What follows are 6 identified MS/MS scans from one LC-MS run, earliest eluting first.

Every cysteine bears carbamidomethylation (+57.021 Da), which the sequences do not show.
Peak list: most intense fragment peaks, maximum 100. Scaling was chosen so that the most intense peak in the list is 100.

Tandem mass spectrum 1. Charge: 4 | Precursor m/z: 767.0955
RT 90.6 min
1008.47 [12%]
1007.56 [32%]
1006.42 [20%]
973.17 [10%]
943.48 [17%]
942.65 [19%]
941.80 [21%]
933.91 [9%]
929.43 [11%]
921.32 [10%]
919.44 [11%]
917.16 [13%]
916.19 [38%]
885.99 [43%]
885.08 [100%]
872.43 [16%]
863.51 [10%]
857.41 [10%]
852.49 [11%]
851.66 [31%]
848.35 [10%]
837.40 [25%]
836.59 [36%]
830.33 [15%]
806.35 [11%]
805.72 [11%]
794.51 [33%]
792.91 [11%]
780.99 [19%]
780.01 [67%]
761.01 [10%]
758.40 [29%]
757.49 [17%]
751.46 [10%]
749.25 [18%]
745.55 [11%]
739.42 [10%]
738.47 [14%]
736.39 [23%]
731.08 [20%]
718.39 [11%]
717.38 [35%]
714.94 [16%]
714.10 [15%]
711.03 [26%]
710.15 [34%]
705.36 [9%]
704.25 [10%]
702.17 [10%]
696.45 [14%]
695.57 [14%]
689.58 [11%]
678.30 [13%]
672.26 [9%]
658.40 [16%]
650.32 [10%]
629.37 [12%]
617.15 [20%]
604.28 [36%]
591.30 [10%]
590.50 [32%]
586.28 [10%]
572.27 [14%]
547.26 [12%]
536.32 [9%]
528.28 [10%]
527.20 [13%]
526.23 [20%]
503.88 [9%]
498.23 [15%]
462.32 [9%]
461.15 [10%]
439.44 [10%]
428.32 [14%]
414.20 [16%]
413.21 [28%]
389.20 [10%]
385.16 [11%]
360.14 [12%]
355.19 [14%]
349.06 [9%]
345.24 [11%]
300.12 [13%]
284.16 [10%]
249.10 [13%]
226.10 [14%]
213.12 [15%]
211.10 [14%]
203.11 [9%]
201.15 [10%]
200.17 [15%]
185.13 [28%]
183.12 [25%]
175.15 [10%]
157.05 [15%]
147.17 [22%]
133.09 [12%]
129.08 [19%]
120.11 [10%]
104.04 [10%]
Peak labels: imm(M) at 104.04, imm(F) at 120.11, y1 at 147.17, a2 at 200.17, y3 at 349.06, b7++ at 439.44, b5 at 586.28, y15+++ at 590.50, y6 at 678.30, b6 at 717.38, b6 isotope at 718.39, y13++ at 780.01, y7 at 806.35, y14++ at 836.59, y15++ at 885.08, y8 at 921.32, y17++ at 1007.56
Peptide call: NLKETMCSSMNPIMAQCFDKSELSDK at M+1, probability 90%
Explained intensity: 25%; Measured neutral mass: 3064.353 Da (M+1 peak)

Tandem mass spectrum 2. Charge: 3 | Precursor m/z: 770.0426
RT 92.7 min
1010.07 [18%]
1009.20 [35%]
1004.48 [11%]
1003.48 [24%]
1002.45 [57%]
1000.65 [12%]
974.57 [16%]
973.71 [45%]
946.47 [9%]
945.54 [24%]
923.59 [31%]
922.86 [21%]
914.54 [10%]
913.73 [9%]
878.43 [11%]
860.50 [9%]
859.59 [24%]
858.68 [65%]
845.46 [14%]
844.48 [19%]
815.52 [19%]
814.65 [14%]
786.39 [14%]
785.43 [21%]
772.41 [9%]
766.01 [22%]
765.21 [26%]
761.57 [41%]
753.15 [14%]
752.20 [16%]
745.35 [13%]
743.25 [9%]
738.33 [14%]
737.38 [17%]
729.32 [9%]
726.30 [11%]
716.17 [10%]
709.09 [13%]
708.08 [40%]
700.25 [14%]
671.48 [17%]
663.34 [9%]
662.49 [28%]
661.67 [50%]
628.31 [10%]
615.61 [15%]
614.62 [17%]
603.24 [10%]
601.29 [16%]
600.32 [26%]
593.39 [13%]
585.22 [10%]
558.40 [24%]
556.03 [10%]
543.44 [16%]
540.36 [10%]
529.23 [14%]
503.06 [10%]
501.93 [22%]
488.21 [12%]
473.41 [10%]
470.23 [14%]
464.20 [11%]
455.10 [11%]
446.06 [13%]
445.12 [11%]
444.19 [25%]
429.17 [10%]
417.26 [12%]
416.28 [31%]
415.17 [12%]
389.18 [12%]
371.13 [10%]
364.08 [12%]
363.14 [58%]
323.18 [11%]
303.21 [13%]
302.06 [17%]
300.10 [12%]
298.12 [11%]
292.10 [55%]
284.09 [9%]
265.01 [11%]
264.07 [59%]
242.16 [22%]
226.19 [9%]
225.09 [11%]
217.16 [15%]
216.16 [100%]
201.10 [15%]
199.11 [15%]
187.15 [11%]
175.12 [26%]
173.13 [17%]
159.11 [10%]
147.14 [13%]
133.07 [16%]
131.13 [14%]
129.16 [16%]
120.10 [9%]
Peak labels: a1 at 133.07, y1 at 175.12, a2 at 264.07, b2 at 292.10, y2 at 303.21, b3 at 363.14, b3 isotope at 364.08, y3 at 416.28, b4 at 464.20, y10++ at 558.40, y6 at 671.48, y13++ at 708.08, y7 at 785.43, y16++ at 858.68, y8 at 945.54, y8 isotope at 946.47, y18++ at 973.71, y9 at 1002.45, y19++ at 1009.20
Peptide call: CMATESVDGELLGCNAAILKR, probability 99%
Explained intensity: 32%; Source protein: Histone-lysine N-methyltransferase EHMT2 (Ehmt2, Q9Z148); Measured neutral mass: 2307.106 Da

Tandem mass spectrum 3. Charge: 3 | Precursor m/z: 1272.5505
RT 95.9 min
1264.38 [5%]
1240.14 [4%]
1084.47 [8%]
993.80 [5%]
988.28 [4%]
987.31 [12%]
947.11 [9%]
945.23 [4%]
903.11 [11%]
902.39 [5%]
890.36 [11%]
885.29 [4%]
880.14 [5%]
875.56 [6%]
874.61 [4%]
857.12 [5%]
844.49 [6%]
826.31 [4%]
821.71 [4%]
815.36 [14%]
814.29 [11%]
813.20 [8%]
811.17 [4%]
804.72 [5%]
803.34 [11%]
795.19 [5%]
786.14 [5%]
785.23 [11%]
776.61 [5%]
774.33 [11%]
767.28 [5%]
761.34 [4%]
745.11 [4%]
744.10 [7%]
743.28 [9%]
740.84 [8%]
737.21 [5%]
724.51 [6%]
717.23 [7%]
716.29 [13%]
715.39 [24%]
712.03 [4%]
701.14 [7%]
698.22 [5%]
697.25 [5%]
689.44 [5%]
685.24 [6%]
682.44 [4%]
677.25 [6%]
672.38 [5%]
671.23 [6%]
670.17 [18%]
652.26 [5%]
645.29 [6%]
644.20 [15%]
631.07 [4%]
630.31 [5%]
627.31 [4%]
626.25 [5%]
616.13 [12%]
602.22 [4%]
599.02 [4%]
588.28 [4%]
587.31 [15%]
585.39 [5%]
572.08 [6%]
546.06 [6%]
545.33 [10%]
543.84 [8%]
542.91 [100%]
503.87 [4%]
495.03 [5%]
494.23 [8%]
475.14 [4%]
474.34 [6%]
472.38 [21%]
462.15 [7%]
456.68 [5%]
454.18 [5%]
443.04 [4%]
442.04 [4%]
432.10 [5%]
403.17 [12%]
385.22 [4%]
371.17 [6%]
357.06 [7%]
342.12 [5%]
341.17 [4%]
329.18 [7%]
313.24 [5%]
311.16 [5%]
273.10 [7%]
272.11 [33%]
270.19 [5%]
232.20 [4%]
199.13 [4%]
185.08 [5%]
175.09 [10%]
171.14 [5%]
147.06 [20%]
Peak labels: y1 at 175.09, b2 at 199.13, b3 at 270.19, y2 at 272.11, b4 at 341.17, y3 at 385.22, y4-H2O at 454.18, y4 at 472.38, y10++ at 542.91, y5 at 587.31, y5 isotope at 588.28, b6 at 630.31, a7 at 715.39, y6 at 716.29, y6 isotope at 717.23, b7 at 743.28, y7-H2O at 785.23, y7-H2O isotope at 786.14, y7 at 803.34, b8 at 814.29, y8 at 890.36, y9 at 987.31, y9 isotope at 988.28, y10 at 1084.47
Peptide call: VVAACELAPGESALDDCAPSGDSQSDEPPSSEDSLPR, probability 99%
Explained intensity: 41%; Source protein: Activating transcription factor 7-interacting protein 1 (Atf7ip, Q7TT18); Measured neutral mass: 3814.630 Da

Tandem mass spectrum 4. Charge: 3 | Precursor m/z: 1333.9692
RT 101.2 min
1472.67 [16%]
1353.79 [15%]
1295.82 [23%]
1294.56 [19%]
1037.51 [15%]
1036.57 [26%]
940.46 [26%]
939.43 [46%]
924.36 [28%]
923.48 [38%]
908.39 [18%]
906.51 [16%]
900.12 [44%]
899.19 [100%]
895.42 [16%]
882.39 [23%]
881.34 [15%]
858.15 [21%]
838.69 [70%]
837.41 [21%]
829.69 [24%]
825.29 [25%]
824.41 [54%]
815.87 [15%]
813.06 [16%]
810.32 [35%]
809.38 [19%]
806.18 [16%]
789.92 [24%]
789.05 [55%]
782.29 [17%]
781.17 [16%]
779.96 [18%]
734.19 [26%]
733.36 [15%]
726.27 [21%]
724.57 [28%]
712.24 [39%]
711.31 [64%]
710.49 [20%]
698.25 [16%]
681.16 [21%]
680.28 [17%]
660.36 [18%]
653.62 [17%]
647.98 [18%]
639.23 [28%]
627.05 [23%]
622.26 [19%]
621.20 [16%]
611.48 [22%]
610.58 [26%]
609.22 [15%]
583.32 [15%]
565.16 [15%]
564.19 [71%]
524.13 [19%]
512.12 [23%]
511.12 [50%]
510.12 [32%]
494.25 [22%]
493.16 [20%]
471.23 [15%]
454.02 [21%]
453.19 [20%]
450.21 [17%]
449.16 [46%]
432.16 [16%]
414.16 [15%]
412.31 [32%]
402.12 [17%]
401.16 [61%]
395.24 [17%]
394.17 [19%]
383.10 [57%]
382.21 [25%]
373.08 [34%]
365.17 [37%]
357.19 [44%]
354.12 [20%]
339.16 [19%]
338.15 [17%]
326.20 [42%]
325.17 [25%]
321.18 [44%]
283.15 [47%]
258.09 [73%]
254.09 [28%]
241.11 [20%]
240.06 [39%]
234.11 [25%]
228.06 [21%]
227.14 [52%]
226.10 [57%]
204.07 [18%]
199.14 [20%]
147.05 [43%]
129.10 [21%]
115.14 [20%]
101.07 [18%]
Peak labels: y1-H2O at 129.10, y1 at 147.05, y2 at 234.11, b2-H2O at 240.06, b2 at 258.09, y3 at 321.18, b3-H2O at 339.16, b3 at 357.19, y4-NH3 at 432.16, y4 at 449.16, y4 isotope at 450.21, y5 at 564.19, y5 isotope at 565.16, b10++ at 583.32, b11++ at 647.98, y6 at 711.31, b14++ at 789.05, b7 at 810.32, y7 at 824.41, y7 isotope at 825.29, b15++ at 838.69, y16++ at 899.19, b8 at 923.48, b8 isotope at 924.36, y8 at 939.43, y8 isotope at 940.46, b9 at 1036.57, b9 isotope at 1037.51, b11 at 1294.56, y25++ at 1353.79
Peptide call: EQVPARELLEEGPQVQPSSEPEVSSTQEDLFDQSSK, probability 99%
Explained intensity: 40%; Measured neutral mass: 3998.886 Da

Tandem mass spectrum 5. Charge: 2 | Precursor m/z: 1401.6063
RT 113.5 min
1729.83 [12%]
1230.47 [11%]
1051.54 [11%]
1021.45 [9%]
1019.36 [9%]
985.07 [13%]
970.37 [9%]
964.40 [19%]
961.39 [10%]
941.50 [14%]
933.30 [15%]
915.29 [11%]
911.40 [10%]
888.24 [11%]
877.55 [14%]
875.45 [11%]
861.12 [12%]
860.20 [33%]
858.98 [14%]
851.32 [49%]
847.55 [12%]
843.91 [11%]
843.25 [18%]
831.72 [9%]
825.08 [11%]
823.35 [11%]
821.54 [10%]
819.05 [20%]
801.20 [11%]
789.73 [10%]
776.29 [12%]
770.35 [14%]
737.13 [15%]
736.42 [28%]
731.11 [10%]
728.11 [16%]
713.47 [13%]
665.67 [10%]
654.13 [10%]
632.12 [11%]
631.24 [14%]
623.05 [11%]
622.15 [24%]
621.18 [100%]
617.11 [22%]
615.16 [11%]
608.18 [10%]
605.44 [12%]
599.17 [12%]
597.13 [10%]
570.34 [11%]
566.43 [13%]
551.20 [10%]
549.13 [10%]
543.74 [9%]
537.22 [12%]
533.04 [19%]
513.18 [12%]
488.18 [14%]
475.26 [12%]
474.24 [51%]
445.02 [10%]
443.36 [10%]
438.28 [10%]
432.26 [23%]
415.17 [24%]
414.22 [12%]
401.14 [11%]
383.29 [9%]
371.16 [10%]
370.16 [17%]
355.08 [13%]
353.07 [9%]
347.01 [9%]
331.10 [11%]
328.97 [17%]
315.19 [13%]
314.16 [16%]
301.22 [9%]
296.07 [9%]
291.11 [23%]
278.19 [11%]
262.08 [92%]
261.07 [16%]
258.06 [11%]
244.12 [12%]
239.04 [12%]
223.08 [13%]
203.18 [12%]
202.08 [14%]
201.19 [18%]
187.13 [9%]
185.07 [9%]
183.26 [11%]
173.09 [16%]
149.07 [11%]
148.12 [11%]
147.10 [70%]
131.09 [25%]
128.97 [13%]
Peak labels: a2 at 173.09, b2 at 201.19, y2-H2O at 244.12, y2 at 262.08, b3 at 315.19, y4 at 474.24, y4 isotope at 475.26, b5-H2O at 513.18, b6-NH3 at 615.16, y5 at 621.18, y5 isotope at 622.15, y6 at 736.42, y7 at 851.32, y8 at 964.40, y9 at 1051.54, b11-H2O at 1230.47
Peptide call: TVNSETPCETENEFLSLDDFPDSR, probability 90%
Explained intensity: 30%; Source protein: Condensin-2 complex subunit H2 (Ncaph2, Q8BSP2); Measured neutral mass: 2801.198 Da

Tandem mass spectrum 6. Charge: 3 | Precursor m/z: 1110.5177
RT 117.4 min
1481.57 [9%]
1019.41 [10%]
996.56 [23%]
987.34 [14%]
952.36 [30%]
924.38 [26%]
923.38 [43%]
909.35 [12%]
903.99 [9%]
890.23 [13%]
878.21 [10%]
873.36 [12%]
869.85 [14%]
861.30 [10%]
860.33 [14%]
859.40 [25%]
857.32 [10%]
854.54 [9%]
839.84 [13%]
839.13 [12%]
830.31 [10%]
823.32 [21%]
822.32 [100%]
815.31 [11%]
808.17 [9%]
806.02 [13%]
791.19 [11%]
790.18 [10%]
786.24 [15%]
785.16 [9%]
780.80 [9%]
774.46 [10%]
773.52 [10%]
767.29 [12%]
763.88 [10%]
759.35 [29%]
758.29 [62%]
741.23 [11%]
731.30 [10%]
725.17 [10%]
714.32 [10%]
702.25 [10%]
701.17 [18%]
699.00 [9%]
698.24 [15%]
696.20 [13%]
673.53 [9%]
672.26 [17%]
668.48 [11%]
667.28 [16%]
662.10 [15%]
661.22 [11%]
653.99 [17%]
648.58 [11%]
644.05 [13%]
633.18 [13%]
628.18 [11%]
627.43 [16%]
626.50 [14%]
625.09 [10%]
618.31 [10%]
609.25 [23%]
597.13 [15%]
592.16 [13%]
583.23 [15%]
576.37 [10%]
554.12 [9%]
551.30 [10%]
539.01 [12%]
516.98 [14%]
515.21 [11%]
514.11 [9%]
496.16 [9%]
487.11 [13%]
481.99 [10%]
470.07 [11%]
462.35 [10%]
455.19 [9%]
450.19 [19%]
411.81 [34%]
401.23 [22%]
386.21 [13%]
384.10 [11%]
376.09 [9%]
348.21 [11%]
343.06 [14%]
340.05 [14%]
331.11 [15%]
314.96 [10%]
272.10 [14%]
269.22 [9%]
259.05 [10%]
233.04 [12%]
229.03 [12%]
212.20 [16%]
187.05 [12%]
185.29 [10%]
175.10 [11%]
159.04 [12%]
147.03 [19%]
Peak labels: y1 at 175.10, b3 at 272.10, a4 at 331.11, y6++ at 411.81, y3 at 450.19, y7++ at 462.35, b6-H2O at 515.21, y4 at 597.13, b8-H2O at 758.29, b8-H2O isotope at 759.35, b16-H2O++ at 774.46, y6 at 822.32, y6 isotope at 823.32, b9 at 890.23, y7 at 923.38, y7 isotope at 924.38, b10-H2O at 1019.41
Peptide call: IASSSSENNFLSGSPSSPMGDILQTPQFQM(+15.99)R, probability 90%
Explained intensity: 30%; Source protein: Nuclear mitotic apparatus protein 1 (Numa1, E9Q7G0); Measured neutral mass: 3328.531 Da

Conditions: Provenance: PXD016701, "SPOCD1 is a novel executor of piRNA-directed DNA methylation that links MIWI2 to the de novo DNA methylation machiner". Derived from Mus musculus. Sample details: material: foetal testis; time: embryonic day 16.5; genotype: Spocd1 HA-tagged (Spocd1HA/+); treatment: benzonase; extract: anti-HA immunoprecipitation. The digest was prepared with trypsin. The mass spectrometer used was Orbitrap Fusion Lumos, with HCD as the fragmentation method. Low-resolution MS/MS; allow 0.5 m/z on fragment masses.